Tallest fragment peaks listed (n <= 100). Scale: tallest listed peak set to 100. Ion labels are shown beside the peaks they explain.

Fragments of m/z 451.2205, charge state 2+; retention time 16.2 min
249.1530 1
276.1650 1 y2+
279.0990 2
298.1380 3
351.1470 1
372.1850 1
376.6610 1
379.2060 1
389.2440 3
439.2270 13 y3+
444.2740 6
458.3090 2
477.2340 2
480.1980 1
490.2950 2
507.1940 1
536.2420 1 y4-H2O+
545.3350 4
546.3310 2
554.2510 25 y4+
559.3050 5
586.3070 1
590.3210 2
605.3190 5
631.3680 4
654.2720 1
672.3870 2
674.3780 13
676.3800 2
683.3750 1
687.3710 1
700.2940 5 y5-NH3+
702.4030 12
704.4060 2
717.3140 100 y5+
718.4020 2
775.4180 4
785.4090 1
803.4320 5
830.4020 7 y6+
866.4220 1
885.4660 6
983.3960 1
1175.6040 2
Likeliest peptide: ALYDYTR
Probability correct: 0.99
Mods: none; Elemental formula: C41H60N10O13; Theoretical neutral mass: 900.4341 Da; Precursor error: -8.5 ppm; Explained intensity: 58%; Observed mass: 900.426 Da

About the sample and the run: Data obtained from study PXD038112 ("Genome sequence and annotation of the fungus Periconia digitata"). organism=Periconia digitata. Sample conditions: strain: Y3 (CNCM I-4278); material: mycelium. The proteins had been digested by trypsin. Instrument for these spectra: timsTOF Pro.